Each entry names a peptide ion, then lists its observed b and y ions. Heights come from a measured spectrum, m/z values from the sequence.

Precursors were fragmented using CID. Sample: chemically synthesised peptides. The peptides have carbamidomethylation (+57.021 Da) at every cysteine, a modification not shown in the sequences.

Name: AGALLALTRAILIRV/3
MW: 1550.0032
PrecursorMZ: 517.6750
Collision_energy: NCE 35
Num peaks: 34
194.139 1 y3^2+
200.103 2 b3
250.681 2 y4^2+
274.187 2 y2
307.223 7 y5^2+
313.187 7 b4
387.271 25 y3
420.793 14 y7^2+
426.271 15 b5
434.274 69 b9^2+
469.793 48 b10^2+
471.316 12 y8^2+
497.308 7 b6
500.355 100 y4
526.335 55 b11^2+
527.858 17 y9^2+
563.377 36 y10^2+
582.877 34 b12^2+
610.392 6 b7
613.440 29 y5
619.919 32 y11^2+
639.419 3 b13^2+
676.461 15 y12^2+
684.477 42 y6
711.440 9 b8
711.980 9 y13^2+
717.469 18 b14^2+
740.490 4 y14^2+
840.578 1 y7
867.541 4 b9
938.578 32 b10
941.625 1 y8
1051.662 3 b11
1164.746 1 b12

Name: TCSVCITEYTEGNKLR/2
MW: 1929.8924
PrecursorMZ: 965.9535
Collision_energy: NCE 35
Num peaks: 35
288.203 2 y2
349.118 1 b3
416.298 7 y3
448.186 3 b4
490.762 1 y8^2+
530.341 5 y4
555.283 3 y9^2+
587.362 29 y5
605.807 3 y10^2+
608.217 1 b5
662.349 6 y11^2+
716.405 25 y6
721.301 7 b6
742.364 19 y12^2+
791.898 8 y13^2+
817.453 36 y7
822.348 2 b7
822.356 2 b14^2+
835.414 38 y14^2+
915.430 14 y15^2+
951.391 3 b8
980.516 50 y8
1109.559 27 y9
1114.454 3 b9
1210.606 100 y10
1215.502 2 b10
1323.690 29 y11
1344.545 3 b11
1401.566 1 b12
1483.721 47 y12
1515.609 2 b13
1582.789 3 y13
1643.704 1 b14
1669.821 8 y14
1756.788 7 b15

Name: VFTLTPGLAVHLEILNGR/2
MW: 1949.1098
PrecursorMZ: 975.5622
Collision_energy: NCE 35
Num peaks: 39
346.183 3 y3
348.192 2 b3
459.267 5 y4
461.276 2 b4
561.325 6 y10^2+
562.324 3 b5
568.827 1 b11^2+
572.352 8 y5
646.378 1 y12^2+
659.376 1 b6
694.904 32 y13^2+
701.394 5 y6
716.398 2 b7
745.428 14 y14^2+
746.432 1 b14^2+
801.970 5 y15^2+
814.478 7 y7
829.482 2 b8
852.494 82 y16^2+
888.506 2 b17^2+
900.519 4 b9
926.028 2 y17^2+
951.537 21 y8
999.587 1 b10
1050.605 15 y9
1121.643 16 y10
1136.646 4 b11
1234.727 4 y11
1249.730 5 b12
1291.748 8 y12
1378.773 6 b13
1388.801 100 y13
1489.849 14 y14
1491.857 5 b14
1602.933 1 y15
1604.941 1 b15
1703.980 1 y16
1718.984 1 b16
1776.005 1 b17

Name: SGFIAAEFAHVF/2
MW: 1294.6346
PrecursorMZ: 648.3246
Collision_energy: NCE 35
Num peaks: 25
265.155 10 y2
292.129 26 b3
375.184 1 y6^2+
402.214 41 y3
405.213 22 b4
446.222 1 y8^2+
473.251 25 y4
476.250 40 b5
502.764 7 y9^2+
516.251 41 b10^2+
547.287 25 b6
565.785 58 b11^2+
576.298 17 y10^2+
620.319 58 y5
676.330 25 b7
749.362 45 y6
820.399 89 y7
823.398 21 b8
891.436 100 y8
894.436 45 b9
1004.520 25 y9
1031.495 36 b10
1130.563 27 b11
1151.588 1 y10
1208.610 1 y11

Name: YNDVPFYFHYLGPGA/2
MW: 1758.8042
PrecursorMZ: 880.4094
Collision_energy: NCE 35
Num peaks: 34
278.114 3 b2
301.151 5 y4
393.140 20 b3
414.235 1 y5
431.216 1 y8^2+
492.209 14 b4
512.748 1 y9^2+
577.298 1 y6
586.282 1 y10^2+
589.262 1 b5
592.264 1 b9^2+
634.809 5 y11^2+
684.343 3 y12^2+
714.357 6 y7
730.338 1 b11^2+
736.330 2 b6
741.856 1 y13^2+
758.848 2 b12^2+
798.878 1 y14^2+
807.375 3 b13^2+
835.886 10 b14^2+
861.425 13 y8
899.393 2 b7
1024.489 5 y9
1046.462 3 b8
1171.557 3 y10
1183.521 2 b9
1268.610 100 y11
1346.584 2 b10
1367.678 2 y12
1459.668 16 b11
1482.705 2 y13
1516.690 10 b12
1596.748 1 y14

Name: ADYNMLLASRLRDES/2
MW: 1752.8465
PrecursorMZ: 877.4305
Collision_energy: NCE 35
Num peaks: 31
350.119 1 y3
350.135 1 b3
464.178 1 b4
467.241 1 y8^2+
506.221 1 y4
523.783 1 y9^2+
568.282 1 b10^2+
580.325 1 y10^2+
595.218 1 b5
619.305 5 y5
645.845 1 y11^2+
702.867 4 y12^2+
702.874 4 b12^2+
708.302 1 b6
760.388 57 b13^2+
775.406 9 y6
784.398 100 y13^2+
821.386 2 b7
824.909 14 b14^2+
841.912 1 y14^2+
862.438 1 y7
892.423 1 b8
933.475 1 y8
979.455 1 b9
1046.559 1 y9
1135.556 1 b10
1159.643 1 y10
1248.641 1 b11
1290.683 1 y11
1404.726 1 y12
1404.742 1 b12

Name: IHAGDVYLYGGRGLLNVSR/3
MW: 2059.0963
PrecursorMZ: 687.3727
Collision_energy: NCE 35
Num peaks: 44
238.135 1 y4^2+
251.150 27 b2
262.151 1 y2
297.156 1 b6^2+
322.187 9 b3
351.219 1 y6^2+
361.219 1 y3
379.209 1 b4
435.229 1 b8^2+
475.262 1 y4
486.291 1 y9^2+
494.236 4 b5
514.802 4 y10^2+
516.761 1 b9^2+
545.272 1 b10^2+
588.346 2 y5
593.304 4 b6
596.333 4 y11^2+
651.833 9 b12^2+
652.875 10 y12^2+
701.430 1 y6
734.407 15 y13^2+
736.886 3 b14^2+
756.367 4 b7
758.452 4 y7
783.941 29 y14^2+
793.428 2 b15^2+
841.455 10 y15^2+
850.449 2 b16^2+
869.965 100 y16^2+
899.984 4 b17^2+
914.553 2 y8
943.500 2 b18^2+
971.574 1 y9
974.013 3 y18^2+
1028.596 1 y10
1032.515 1 b9
1089.536 1 b10
1146.558 1 b11
1191.659 1 y11
1359.680 1 b13
1467.807 1 y13
1472.765 1 b14
1585.849 1 b15

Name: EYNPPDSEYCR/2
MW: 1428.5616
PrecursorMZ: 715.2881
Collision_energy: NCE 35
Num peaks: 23
293.113 3 b2
335.150 2 y2
357.647 1 y5^2+
407.156 5 b3
415.161 1 y6^2+
463.687 3 y7^2+
498.213 7 y3
504.209 2 b4
512.214 100 y8^2+
569.235 25 y9^2+
601.262 1 b5
627.255 4 y4
714.288 1 y5
716.289 1 b6
803.321 1 b7
829.315 2 y6
926.367 12 y7
932.363 1 b8
1023.420 39 y8
1095.427 1 b9
1137.463 4 y9
1255.457 1 b10
1300.526 1 y10

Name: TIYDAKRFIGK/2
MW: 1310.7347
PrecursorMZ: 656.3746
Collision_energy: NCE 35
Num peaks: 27
204.134 7 y2
215.139 14 b2
310.698 2 y5^2+
317.218 4 y3
346.684 2 b6^2+
374.745 1 y6^2+
378.202 4 b3
410.264 18 y7^2+
464.287 7 y4
467.777 8 y8^2+
493.229 9 b4
498.269 2 b8^2+
549.309 100 y9^2+
554.811 10 b9^2+
564.266 4 b5
583.322 7 b10^2+
605.851 6 y10^2+
620.388 25 y5
692.361 2 b6
748.483 13 y6
819.520 34 y7
848.462 5 b7
934.547 17 y8
995.531 6 b8
1097.610 30 y9
1108.615 23 b9
1165.636 6 b10

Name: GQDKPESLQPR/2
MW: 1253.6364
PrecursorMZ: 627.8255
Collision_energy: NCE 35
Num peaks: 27
175.119 1 y1
186.087 1 b2
272.172 4 y2
301.114 4 b3
328.156 1 b6^2+
365.198 1 y6^2+
400.230 4 y3
413.725 3 y7^2+
428.214 1 b8^2+
429.209 2 b4
477.772 15 y8^2+
492.243 1 b9^2+
513.314 2 y4
526.262 2 b5
535.285 7 y9^2+
540.770 1 b10^2+
599.315 1 y10^2+
600.346 8 y5
655.305 2 b6
729.389 3 y6
742.337 1 b7
826.442 100 y7
855.421 2 b8
954.537 3 y8
983.479 5 b9
1069.564 4 y9
1080.532 1 b10

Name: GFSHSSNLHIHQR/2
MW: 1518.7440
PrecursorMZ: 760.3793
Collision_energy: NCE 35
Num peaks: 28
302.130 3 b6^2+
303.178 17 y2
359.151 2 b7^2+
402.235 1 y6^2+
415.693 2 b8^2+
429.188 18 b4
440.236 82 y3
516.220 21 b5
546.289 18 y9^2+
553.320 63 y4
603.252 15 b6
609.294 5 b11^2+
614.818 48 y10^2+
658.334 60 y11^2+
673.323 19 b12^2+
690.379 100 y5
717.295 59 b7
731.869 8 y12^2+
803.464 30 y6
830.379 42 b8
917.506 33 y7
967.438 41 b9
1004.538 54 y8
1080.522 86 b10
1091.570 70 y9
1217.581 29 b11
1228.629 2 y10
1345.640 11 b12

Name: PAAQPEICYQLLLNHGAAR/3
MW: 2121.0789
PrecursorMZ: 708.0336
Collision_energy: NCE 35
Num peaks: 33
240.134 4 b3
246.156 1 y2
256.140 1 y5^2+
313.162 1 y6^2+
317.193 1 y3
368.193 11 b4
374.215 3 y4
426.246 1 y8^2+
465.246 1 b5
511.274 3 y5
625.316 6 y6
628.349 2 y11^2+
738.401 5 y7
764.906 1 y13^2+
829.428 2 y14^2+
851.485 4 y8
867.403 2 b8
877.954 100 y15^2+
903.454 1 b16^2+
938.972 1 b17^2+
941.983 8 y16^2+
964.569 2 y9
977.502 24 y17^2+
1013.020 6 y18^2+
1030.466 1 b9
1092.627 1 y10
1158.525 1 b10
1255.691 1 y11
1271.609 1 b11
1384.693 1 b12
1528.805 1 y13
1611.820 1 b14
1754.901 1 y15

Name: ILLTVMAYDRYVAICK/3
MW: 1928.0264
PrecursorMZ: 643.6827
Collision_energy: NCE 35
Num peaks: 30
227.175 7 b2
246.136 1 y4^2+
340.259 4 b3
420.228 1 y3
441.307 6 b4
455.252 2 y7^2+
491.265 4 y4
540.376 4 b5
588.826 3 b10^2+
590.333 8 y5
594.298 6 y9^2+
629.816 12 y10^2+
670.358 8 b11^2+
671.416 6 b6
695.336 26 y11^2+
719.892 2 b12^2+
742.453 2 b7
744.871 12 y12^2+
753.396 2 y6
755.410 5 b13^2+
795.394 29 y13^2+
851.936 100 y14^2+
891.968 11 b15^2+
905.516 1 b8
908.478 8 y15^2+
909.497 2 y7
1020.543 1 b9
1024.524 1 y8
1176.645 1 b10
1339.708 1 b11

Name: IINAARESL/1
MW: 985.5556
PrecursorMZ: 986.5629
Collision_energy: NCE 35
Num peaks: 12
341.218 3 b3
348.177 1 y3
412.255 5 b4
483.293 4 b5
504.278 3 y4
575.315 3 y5
639.394 20 b6
646.352 4 y6
760.395 3 y7
768.436 14 b7
855.468 18 b8
873.479 100 y8